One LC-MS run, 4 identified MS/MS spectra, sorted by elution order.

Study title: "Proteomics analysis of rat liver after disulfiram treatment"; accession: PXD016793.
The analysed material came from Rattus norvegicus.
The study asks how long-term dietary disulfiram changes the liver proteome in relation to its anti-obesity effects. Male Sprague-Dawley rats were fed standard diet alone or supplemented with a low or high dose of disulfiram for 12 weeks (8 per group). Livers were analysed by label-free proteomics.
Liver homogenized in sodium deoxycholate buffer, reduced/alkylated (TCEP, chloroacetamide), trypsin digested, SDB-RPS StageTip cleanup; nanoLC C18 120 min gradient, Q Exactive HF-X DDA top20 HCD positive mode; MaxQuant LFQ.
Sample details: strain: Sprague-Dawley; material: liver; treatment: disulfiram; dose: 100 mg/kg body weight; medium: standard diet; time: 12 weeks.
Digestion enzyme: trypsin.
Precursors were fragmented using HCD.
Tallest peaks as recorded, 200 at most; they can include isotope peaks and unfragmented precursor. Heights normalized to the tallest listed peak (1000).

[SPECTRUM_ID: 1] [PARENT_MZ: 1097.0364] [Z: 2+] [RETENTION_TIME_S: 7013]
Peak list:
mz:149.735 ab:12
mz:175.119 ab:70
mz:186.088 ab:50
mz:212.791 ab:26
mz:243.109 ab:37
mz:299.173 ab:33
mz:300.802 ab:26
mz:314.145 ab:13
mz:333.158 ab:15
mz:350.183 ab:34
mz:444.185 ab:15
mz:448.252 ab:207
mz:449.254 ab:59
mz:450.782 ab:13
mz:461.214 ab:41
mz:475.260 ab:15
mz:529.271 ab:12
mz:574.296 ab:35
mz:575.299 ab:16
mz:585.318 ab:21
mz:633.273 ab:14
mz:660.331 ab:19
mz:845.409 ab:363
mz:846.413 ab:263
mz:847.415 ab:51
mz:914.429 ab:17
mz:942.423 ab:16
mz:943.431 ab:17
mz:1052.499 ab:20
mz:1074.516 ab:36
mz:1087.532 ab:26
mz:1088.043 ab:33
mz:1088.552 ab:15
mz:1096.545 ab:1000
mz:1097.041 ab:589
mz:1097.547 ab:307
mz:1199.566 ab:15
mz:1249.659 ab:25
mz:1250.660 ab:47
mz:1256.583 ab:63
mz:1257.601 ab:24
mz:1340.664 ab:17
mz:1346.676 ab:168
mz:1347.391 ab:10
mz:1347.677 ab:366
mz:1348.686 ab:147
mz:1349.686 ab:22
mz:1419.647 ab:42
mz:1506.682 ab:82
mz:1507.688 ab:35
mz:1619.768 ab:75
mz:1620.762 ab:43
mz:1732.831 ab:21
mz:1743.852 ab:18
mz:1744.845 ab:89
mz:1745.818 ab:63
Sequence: FANQILSYGAELDADHPGFK
Confidence in the match: probable
Mods: none
Precursor neutral mass: 2192.058 Da
Order not fixed by the main ion series: F1-N3, A10-D15, P17-K20
Fragment assignments:
ion	m/z
int. ANQ	314.145
b3	333.158
b4-17	444.185
y4	448.252
y4 iso1	449.254
b4	461.214
b5	574.296
b5 iso1	575.299
y5	585.318
y11	1199.566
y12	1256.583
y13	1419.647
y14	1506.682
y14 iso1	1507.688
y15	1619.768
y15 iso1	1620.762
y16	1732.831
b16	1745.818

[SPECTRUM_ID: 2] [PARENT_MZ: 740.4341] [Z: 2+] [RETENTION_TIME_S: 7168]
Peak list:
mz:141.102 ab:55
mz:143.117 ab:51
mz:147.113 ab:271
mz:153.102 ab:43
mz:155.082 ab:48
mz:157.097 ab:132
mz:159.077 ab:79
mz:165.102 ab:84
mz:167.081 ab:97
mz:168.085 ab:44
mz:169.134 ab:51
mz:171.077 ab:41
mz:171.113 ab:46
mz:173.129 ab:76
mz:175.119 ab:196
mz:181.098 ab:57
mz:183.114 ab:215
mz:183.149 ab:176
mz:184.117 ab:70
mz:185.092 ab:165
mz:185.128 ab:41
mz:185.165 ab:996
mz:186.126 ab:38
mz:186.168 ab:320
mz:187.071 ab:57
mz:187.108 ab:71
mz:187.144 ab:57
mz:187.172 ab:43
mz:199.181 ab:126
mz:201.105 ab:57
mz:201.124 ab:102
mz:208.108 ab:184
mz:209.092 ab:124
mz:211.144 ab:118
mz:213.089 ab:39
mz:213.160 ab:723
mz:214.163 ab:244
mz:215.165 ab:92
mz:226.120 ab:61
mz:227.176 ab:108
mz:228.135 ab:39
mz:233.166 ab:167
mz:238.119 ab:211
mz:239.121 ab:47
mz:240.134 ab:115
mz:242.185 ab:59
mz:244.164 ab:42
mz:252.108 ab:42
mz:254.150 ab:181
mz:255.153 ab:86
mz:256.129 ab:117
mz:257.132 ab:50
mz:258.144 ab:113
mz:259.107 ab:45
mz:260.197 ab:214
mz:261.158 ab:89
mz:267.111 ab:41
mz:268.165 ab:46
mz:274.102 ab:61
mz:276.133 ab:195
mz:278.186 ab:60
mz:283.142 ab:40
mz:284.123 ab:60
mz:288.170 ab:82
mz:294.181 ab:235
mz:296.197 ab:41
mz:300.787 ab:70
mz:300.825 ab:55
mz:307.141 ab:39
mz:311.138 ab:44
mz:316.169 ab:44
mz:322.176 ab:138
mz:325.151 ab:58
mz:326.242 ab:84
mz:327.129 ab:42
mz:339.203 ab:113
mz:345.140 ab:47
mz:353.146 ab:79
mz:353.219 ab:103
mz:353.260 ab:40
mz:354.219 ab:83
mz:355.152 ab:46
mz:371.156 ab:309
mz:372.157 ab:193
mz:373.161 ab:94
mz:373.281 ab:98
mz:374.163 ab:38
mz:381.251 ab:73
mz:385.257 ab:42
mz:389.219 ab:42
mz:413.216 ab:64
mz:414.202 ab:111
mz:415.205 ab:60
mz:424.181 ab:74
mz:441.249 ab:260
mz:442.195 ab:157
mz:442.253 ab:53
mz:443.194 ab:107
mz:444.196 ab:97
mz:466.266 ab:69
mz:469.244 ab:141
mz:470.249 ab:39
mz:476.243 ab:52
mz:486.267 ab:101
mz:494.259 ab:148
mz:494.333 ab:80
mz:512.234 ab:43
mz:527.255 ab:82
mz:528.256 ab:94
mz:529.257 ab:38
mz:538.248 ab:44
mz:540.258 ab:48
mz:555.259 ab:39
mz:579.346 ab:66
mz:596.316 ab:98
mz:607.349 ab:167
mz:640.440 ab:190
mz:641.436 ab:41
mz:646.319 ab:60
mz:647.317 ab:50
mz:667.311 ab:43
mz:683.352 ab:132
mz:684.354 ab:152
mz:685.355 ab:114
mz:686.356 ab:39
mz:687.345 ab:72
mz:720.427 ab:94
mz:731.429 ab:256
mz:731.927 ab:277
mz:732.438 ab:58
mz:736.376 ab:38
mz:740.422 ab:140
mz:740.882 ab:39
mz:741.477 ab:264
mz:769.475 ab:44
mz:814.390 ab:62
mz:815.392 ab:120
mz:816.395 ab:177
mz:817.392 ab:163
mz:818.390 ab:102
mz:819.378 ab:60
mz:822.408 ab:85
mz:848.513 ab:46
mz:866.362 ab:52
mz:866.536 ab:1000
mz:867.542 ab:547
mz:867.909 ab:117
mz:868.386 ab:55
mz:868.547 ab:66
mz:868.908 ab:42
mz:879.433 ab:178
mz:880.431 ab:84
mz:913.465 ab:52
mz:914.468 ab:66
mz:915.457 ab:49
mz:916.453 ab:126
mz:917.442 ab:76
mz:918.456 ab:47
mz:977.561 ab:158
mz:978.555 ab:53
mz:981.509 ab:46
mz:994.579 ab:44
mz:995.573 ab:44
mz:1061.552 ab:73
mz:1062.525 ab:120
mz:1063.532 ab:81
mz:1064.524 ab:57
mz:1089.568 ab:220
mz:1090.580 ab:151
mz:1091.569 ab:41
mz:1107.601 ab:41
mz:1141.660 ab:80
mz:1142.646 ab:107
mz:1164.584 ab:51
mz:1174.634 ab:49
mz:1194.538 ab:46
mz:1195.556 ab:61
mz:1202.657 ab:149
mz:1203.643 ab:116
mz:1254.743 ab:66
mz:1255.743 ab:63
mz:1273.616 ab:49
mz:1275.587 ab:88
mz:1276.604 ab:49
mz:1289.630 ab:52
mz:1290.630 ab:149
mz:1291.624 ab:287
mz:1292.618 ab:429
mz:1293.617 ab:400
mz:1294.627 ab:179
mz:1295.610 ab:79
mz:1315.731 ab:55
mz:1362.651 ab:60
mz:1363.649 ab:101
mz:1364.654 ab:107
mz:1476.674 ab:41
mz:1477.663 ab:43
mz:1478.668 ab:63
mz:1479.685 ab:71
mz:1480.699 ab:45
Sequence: QPIFQPEGPIILK
Confidence in the match: confident
Mods: none
Precursor neutral mass: 1478.854 Da
Order not fixed by the main ion series: Q1-P2, G8-I10
Fragment assignments:
ion	m/z
y1	147.113
b2-18	208.108
b2-17	209.092
b2	226.120
y2-18	242.185
y2	260.197
int. GPI	268.165
int. PEG	284.123
b3-17	322.176
b3	339.203
y3	373.281
int. GPII	381.251
int. IFQ	389.219
b4-17	469.244
b4-17 iso1	470.249
b4	486.267
int. PEGPI	494.259
b5-18	596.316
int. PEGPII	607.349
y6	640.440
precursor-18(2+)	731.429
precursor-18(2+) iso1	731.927
y7	769.475
b7-18	822.408
y8	866.536
y8 iso1	867.542
y8 iso2	868.547
b8-18	879.433
b8-18 iso1	880.431
y9-17	977.561
b10-18	1089.568
b10-18 iso1	1090.580
y10	1141.660
b11-18	1202.657
b11-17	1203.643
y11	1254.743
y11 iso1	1255.743
b12-18	1315.731

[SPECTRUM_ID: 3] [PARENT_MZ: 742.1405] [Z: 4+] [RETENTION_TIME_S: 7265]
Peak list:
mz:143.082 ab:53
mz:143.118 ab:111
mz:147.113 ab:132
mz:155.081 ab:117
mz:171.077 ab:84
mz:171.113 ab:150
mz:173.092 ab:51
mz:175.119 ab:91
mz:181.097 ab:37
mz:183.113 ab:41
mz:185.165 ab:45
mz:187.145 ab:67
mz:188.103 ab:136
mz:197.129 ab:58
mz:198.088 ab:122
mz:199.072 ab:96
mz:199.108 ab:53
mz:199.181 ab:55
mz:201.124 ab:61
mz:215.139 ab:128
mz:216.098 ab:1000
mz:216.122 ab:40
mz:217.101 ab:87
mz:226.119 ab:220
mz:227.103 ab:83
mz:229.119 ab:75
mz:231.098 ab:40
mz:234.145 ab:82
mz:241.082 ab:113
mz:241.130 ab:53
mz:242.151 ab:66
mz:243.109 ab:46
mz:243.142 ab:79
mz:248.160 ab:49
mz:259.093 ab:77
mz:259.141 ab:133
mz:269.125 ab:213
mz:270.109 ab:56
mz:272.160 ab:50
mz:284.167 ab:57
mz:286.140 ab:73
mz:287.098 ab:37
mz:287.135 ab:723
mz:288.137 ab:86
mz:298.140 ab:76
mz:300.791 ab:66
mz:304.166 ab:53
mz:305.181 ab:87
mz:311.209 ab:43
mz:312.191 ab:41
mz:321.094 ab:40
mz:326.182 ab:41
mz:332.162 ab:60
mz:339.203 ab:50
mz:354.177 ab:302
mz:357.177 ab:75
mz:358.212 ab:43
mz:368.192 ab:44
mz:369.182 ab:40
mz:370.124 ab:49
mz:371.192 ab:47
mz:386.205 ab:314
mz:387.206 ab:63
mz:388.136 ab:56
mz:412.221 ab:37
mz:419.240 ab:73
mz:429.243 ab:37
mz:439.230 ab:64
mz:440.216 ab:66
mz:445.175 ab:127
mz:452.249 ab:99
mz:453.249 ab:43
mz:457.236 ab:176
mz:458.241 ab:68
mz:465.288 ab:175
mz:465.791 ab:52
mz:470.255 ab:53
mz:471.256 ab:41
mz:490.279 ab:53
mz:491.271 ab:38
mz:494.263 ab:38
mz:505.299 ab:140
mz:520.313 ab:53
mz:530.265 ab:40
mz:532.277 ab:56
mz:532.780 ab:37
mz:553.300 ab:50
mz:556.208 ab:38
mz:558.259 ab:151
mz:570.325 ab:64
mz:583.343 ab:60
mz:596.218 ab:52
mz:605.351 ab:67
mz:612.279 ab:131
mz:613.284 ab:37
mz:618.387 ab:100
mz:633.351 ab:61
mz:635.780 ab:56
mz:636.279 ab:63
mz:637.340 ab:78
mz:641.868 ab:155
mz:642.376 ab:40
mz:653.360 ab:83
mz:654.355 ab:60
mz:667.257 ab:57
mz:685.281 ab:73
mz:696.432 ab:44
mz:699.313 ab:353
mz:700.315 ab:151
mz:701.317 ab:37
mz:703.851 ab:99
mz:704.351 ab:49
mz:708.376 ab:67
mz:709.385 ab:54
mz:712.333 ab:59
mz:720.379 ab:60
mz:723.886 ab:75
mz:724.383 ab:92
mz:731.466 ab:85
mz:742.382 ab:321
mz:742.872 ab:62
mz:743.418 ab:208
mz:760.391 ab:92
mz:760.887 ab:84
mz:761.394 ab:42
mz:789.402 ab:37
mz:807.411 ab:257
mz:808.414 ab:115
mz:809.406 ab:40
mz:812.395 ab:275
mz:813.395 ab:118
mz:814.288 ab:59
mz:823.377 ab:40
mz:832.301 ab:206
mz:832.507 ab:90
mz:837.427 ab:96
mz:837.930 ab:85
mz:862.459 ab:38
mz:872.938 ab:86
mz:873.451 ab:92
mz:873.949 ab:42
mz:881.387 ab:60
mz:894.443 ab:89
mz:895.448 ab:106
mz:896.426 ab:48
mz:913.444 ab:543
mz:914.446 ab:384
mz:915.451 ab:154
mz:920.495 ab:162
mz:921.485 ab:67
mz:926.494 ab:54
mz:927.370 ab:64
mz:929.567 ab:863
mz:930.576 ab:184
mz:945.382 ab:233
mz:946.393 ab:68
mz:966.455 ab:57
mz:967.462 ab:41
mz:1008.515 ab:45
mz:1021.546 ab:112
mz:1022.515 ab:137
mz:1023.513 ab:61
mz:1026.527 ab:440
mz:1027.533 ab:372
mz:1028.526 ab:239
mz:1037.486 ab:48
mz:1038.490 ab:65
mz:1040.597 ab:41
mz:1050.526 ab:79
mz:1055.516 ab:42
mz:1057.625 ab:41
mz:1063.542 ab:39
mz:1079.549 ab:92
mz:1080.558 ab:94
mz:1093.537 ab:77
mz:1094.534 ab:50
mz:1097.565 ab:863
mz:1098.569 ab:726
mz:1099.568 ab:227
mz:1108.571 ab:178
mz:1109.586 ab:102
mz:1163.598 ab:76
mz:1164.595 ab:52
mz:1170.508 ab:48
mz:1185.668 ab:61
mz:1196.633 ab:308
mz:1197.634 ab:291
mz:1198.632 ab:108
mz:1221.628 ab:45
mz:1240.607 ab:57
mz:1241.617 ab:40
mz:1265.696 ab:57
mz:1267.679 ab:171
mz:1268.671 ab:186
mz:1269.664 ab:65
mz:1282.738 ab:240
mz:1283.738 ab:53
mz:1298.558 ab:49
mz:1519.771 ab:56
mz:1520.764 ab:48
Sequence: VADALAKAADHVEDLPGALSTLSDLHAHK
Confidence in the match: probable
Mods: none
Precursor neutral mass: 2964.533 Da
Order not fixed by the main ion series: V1-A2, A6-D10, V12-D14, P16-G17, L25-H28
Fragment assignments:
ion	m/z
a2	143.118
y1	147.113
b2	171.113
b3	286.140
b4	357.177
b5-18	452.249
b5-18 iso1	453.249
b5	470.255
b11(2+)	532.277
b11(2+) iso1	532.780
y5	605.351
b14(2+)	703.851
b14(2+) iso1	704.351
y6	720.379
y14(2+)	723.886
y14(2+) iso1	724.383
b15(2+)	760.391
b15(2+) iso1	760.887
b15(2+) iso2	761.394
y7-18	789.402
y7	807.411
y7 iso1	808.414
b17(2+)	837.427
b17(2+) iso1	837.930
b18(2+)	872.938
y8	920.495
b10	926.494
y9	1021.546
b11	1063.542
y10	1108.571
b15	1519.771
b15 iso1	1520.764

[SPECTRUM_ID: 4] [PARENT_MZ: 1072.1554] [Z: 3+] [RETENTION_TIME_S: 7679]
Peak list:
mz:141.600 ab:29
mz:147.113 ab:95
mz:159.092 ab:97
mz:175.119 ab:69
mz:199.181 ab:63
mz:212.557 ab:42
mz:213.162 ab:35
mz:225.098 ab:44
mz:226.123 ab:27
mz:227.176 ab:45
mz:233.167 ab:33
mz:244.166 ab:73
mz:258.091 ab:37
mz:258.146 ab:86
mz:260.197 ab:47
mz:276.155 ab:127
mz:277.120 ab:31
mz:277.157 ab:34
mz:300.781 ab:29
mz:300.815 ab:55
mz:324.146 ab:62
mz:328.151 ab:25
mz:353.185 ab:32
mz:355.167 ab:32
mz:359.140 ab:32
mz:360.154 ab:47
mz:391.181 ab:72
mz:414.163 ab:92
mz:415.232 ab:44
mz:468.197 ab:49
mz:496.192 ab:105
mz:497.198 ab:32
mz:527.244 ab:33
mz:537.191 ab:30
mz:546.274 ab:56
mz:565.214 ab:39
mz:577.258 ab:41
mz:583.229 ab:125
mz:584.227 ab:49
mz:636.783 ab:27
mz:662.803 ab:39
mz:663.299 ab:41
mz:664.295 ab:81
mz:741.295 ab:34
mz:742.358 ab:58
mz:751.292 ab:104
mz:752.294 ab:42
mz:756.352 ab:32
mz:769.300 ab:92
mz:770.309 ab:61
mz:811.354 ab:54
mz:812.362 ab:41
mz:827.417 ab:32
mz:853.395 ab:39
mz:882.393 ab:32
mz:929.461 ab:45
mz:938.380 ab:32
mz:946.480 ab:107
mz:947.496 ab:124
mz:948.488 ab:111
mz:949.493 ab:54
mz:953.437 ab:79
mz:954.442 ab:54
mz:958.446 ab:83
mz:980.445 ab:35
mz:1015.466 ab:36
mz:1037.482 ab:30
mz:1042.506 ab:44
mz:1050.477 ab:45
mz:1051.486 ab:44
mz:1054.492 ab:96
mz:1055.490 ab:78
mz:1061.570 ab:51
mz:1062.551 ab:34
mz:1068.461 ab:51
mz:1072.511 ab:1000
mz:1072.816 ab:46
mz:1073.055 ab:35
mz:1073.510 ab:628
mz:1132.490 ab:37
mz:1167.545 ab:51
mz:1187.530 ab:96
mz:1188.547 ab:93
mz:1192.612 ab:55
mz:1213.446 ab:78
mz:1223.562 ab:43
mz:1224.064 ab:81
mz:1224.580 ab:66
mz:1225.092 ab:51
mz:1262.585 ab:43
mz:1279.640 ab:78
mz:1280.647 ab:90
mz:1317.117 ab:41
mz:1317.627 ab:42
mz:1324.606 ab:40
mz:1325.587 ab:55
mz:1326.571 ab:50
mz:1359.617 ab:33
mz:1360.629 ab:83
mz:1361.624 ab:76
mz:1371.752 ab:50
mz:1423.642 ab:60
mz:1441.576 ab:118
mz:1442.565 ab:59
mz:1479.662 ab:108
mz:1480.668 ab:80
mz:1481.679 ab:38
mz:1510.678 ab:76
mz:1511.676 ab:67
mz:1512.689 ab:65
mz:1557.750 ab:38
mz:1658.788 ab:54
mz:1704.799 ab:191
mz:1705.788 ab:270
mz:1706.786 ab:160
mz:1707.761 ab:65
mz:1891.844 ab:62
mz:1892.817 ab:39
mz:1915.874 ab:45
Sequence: DGWHSWPIAHHWPQGPSAVDAAFSWDEK
Confidence in the match: confident
Mods: none
Precursor neutral mass: 3213.444 Da
Order not fixed by the main ion series: D1-W3, P7-A9, P13-Q14, G15-P16, S17-A18
Fragment assignments:
ion	m/z
y1	147.113
imm W	159.092
y2-18	258.146
y2	276.155
y2 iso1	277.157
b3	359.140
y3	391.181
a4	468.197
b4	496.192
b4 iso1	497.198
b5-18	565.214
y4	577.258
b5	583.229
b11(2+)	662.803
y12(2+)	663.299
y5	664.295
b6-18	751.292
b6-18 iso1	752.294
b6	769.300
b6 iso1	770.309
y6	811.354
y6 iso1	812.362
y7	882.393
y8	953.437
y8 iso1	954.442
b17-17(2+)	980.445
b18-18(2+)	1015.466
b9	1050.477
b9 iso1	1051.486
y9	1068.461
y10	1167.545
b10	1187.530
y22(2+)	1223.562
y22(2+) iso1	1224.064
b11	1324.606
y12	1325.587
y14	1479.662
y14 iso1	1480.668
y14 iso2	1481.679
b12	1510.678
b12 iso1	1511.676
b12 iso2	1512.689
y16	1704.799
y16 iso1	1705.788
y16 iso2	1706.786